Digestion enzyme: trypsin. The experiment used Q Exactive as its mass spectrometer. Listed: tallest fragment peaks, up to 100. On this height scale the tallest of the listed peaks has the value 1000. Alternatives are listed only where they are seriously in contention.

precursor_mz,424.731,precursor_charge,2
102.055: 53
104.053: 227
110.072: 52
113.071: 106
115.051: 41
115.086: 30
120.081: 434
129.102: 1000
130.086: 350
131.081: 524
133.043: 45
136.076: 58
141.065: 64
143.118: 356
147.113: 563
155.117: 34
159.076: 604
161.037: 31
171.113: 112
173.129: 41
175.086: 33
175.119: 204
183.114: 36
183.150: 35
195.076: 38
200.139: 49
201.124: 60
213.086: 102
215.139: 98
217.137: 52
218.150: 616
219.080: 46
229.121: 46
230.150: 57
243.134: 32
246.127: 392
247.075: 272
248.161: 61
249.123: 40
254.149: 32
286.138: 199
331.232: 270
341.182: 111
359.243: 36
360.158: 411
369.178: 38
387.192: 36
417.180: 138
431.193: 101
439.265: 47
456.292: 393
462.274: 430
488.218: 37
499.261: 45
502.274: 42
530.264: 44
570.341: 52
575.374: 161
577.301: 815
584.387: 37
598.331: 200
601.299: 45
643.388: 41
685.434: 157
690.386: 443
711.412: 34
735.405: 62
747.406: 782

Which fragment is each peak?
147.113 [y(1) +K]; 218.150 [y(2) +A]; 331.232 [y(3) +L]; 462.274 [y(4) +M]; 577.301 [y(5) +D]; 690.386 [y(6) +L]; 747.406 [y(7) +G]; 159.076 [b(2) +TG]; 129.102 [y(1)-H2O]; 130.086 [y(1)-NH3]; 200.139 [y(2)-H2O]; 201.124 [y(2)-NH3]; 141.065 [b(2)-H2O]; 254.149 [b(3)-H2O]; 369.178 [b(4)-H2O]; 131.081 [a(2)]; 143.118 [internal GL-CO]; 171.113 [internal GL]; 219.080 [internal DM-CO]; 247.075 [internal DM]; 286.138 [internal GLD]; 360.158 [internal LDM]; 417.180 [internal GLDM]; 431.193 [internal DMLA]; 104.053 [imm M]

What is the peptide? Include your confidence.
TGLDMLAK (very high, 99%)
Probably mixed in: VLRDNIQGITKPAIR, 4+, precursor 424.26. Ions: 175.119 [y(1)]; 456.292 [y(4)]; 584.387 [y(5)]; 598.331 [b(5)]; 685.434 [y(6)]; 711.412 [b(6)]